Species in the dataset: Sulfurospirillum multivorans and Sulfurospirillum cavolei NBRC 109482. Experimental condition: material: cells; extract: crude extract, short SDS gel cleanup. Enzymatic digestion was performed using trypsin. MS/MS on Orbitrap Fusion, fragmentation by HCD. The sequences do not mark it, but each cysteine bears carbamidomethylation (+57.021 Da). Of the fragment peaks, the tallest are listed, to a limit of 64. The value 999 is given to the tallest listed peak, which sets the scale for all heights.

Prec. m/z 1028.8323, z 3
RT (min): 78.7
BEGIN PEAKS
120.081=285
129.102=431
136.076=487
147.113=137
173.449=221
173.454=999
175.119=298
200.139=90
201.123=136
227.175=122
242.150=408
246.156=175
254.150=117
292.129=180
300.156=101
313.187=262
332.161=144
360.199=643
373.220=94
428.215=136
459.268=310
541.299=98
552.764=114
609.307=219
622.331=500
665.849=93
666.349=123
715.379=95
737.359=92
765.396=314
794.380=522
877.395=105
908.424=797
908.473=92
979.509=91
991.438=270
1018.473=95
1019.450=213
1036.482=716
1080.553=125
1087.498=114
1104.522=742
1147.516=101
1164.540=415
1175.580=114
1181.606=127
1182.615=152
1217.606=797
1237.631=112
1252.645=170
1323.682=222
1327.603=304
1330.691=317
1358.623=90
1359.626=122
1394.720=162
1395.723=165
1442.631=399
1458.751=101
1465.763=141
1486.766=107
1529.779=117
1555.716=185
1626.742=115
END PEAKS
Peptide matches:
1. KVFEEEDNLILQALDYQQNGDYVNAR	99%
Formula: C135H206N36O47; Theoretical neutral mass: 3083.4836 Da; Mass error: -2.8 ppm; Backbone bonds with an ion: 19 of 25; Source protein: Uncharacterized protein (SMUL_1627, A0AA86DZU4); Residues: 31-56; Order not fixed by the main ion series: K1-D7
Assigned peaks:
imm F: 120.08
imm Y: 136.08
y(1): 175.12
int LI: 227.18
int LQ: 242.15
y(2): 246.16
int YQ: 292.13
int ALD: 300.16
int LQA: 313.19
y(3): 360.20
int QALD: 428.22
y(4): 459.27
b(9)(2+): 552.76
b(10)(2+): 609.31
y(5): 622.33
b(11)(2+): 665.85
b(11)(2+) iso1: 666.35
y(6): 737.36
b(13)(2+): 765.40
y(7): 794.38
b(7): 877.40
y(8): 908.42
b(8): 991.44
y(9)-18: 1018.47
y(9)-17: 1019.45
y(9): 1036.48
b(9)-17: 1087.50
b(9): 1104.52
y(10)-17: 1147.52
y(10): 1164.54
b(10): 1217.61
y(11): 1327.60
b(11): 1330.69
y(12): 1442.63
b(12): 1458.75
b(13): 1529.78
y(13): 1555.72
y(14): 1626.74